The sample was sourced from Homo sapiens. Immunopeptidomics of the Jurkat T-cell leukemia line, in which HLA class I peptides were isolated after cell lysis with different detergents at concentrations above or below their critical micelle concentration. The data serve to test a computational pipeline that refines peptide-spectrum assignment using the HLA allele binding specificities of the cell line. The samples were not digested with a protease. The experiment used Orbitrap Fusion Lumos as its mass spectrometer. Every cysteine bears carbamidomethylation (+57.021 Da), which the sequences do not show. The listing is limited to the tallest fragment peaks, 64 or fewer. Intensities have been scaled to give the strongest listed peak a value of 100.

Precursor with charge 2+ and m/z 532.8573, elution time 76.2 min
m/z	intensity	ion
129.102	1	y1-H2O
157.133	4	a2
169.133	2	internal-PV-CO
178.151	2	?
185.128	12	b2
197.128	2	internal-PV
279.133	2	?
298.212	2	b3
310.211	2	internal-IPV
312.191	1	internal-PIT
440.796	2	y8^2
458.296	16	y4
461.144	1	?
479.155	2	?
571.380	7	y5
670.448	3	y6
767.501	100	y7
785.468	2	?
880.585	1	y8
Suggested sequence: ALIPVIPITK
Conf.: 99%
Modifications: none
Theoretical neutral mass: 1063.7005 Da
Error: -0.4 ppm
Share of listed intensity explained: 95%
Bonds covered: 5 of 9
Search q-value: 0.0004
Source protein: Protein FAM117B (FAM117B, Q6P1L5)
Protein's organism: Homo sapiens
Residues the ladder does not order: A1-L2, P7-K10